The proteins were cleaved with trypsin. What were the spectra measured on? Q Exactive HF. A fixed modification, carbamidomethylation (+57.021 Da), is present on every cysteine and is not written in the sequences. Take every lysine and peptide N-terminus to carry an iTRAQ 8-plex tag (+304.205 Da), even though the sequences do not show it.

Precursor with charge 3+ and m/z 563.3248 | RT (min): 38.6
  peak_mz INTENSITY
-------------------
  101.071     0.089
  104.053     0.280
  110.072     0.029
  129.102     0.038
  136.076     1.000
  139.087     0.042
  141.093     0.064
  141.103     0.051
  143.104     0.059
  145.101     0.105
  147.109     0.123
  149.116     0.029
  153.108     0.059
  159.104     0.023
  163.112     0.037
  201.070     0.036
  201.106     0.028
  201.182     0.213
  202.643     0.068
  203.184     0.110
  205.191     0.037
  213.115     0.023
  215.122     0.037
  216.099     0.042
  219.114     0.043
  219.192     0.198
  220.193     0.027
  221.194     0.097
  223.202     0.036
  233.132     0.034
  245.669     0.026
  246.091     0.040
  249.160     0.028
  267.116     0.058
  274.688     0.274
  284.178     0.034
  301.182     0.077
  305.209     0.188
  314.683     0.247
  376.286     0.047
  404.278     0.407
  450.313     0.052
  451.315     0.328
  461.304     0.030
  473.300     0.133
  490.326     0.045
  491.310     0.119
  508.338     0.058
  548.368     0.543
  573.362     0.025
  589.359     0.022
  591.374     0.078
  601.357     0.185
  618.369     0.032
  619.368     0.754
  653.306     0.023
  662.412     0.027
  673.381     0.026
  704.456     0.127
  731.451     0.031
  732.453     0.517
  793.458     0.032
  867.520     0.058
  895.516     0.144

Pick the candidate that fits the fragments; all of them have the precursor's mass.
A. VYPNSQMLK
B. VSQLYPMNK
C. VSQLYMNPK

(C)

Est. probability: 0.99
Fragment matches:
451.32  y1
548.37  y2
274.69  y2++
662.41  y3
793.46  y4
404.28  b1
491.31  b2
619.37  b3
732.45  b4
895.52  b5
473.30  b2-H2O
601.36  b3-H2O
376.29  a1
591.37  a3
704.46  a4
867.52  a5
216.10  int. SQ
246.09  int. MN
101.07  Imm-Q
104.05  Imm-M
136.08  Imm-Y
305.21  tag ion